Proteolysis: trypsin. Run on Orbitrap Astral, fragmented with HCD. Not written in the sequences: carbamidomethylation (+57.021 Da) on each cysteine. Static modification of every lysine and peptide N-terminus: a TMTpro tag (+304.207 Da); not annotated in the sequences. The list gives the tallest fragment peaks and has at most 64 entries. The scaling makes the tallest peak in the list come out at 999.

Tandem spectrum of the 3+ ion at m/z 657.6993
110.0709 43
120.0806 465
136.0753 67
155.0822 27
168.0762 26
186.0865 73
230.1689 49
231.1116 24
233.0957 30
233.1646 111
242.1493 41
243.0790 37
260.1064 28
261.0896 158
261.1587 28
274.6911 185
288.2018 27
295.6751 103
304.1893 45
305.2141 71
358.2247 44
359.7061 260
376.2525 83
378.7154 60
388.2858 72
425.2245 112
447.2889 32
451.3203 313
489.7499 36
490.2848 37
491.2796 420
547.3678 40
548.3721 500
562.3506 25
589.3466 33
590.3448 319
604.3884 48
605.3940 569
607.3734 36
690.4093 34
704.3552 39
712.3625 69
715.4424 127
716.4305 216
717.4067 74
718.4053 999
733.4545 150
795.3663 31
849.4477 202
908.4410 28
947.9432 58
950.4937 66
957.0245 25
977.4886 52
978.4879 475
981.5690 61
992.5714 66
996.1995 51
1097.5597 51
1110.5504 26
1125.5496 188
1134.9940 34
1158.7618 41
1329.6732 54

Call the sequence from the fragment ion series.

Precursor: m/z 657.6993; charge: 3+; neutral mass: 1970.076 Da.

The y series goes from the C-terminus, and its starting value is water plus a proton (19.018):
y1 451.3203: +432.3025 = K(+304.21)
y2 548.3721: +97.0518 = P
y3 605.3940: +57.0219 = G
y4 733.4545: +128.0605 = Q
What is left from the last y ion to MH+: 1237.63 = unidentified residues

b ladder, read from the N-terminal end, beginning with a proton (1.007):
b1 376.2525: +375.2452 = A with the terminal +304.21
b2 491.2796: +115.0271 = D
b3 590.3448: +99.0652 = V
b4 718.4053: +128.0605 = Q
b5 849.4477: +131.0424 = M
b6 978.4879: +129.0402 = E
b7 1125.5496: +147.0617 = F

From b 1125.5496, y 733.4545 and the neutral mass: 113.09 = L/I

Sequence matched: ADVQMEFIQGPK (theoretical mass 1970.079 Da). The steps do not tell L from I, so the letters chosen there are not shown by the ladders.

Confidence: 99%
Annotated peaks:
120.0806: immonium F
155.0822: internal GP
186.0865: internal QG
233.0957: internal ME-CO
233.1646: internal FI-CO
242.1493: internal IQ
243.0790: internal ME-H2O
260.1064: internal QM
261.0896: internal ME
261.1587: internal FI
274.6911: y_2++
305.2141: tag ion
376.2525: b_1
451.3203: y_1
491.2796: b_2
548.3721: y_2
562.3506: a_3
590.3448: b_3
605.3940: y_3
690.4093: a_4
715.4424: y_4-H2O
716.4305: y_4-NH3
718.4053: b_4
733.4545: y_4
849.4477: b_5
950.4937: a_6
978.4879: b_6
1097.5597: a_7
1125.5496: b_7